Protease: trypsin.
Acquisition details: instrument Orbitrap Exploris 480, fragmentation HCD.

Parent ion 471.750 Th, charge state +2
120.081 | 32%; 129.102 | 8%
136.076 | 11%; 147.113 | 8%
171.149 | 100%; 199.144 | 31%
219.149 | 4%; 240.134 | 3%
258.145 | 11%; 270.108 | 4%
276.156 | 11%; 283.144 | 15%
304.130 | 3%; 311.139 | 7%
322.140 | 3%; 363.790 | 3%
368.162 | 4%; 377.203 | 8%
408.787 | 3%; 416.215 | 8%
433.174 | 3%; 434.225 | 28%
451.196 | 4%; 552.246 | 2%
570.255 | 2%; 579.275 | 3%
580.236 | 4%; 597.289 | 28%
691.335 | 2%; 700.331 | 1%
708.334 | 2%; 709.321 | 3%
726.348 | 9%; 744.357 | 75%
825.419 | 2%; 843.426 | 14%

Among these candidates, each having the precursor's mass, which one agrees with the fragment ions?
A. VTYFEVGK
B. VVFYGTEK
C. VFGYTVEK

Option B: VVFYGTEK.

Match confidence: 0.99
Identified fragments: y1 at 147.113 | y2 at 276.156 | y3 at 377.203 | y4 at 434.225 | y5 at 597.289 | y6 at 744.357 | y7 at 843.426 | b2 at 199.144 | y1-H2O at 129.102 | y2-H2O at 258.145 | y4-H2O at 416.215 | y5-H2O at 579.275 | y6-H2O at 726.348 | y7-H2O at 825.419 | a2 at 171.149 | int FY-CO at 283.144 | int YGT-H2O at 304.130 | int FY at 311.139 | int YGT at 322.140 | int FYG at 368.162 | imm. F at 120.081 | imm. Y at 136.076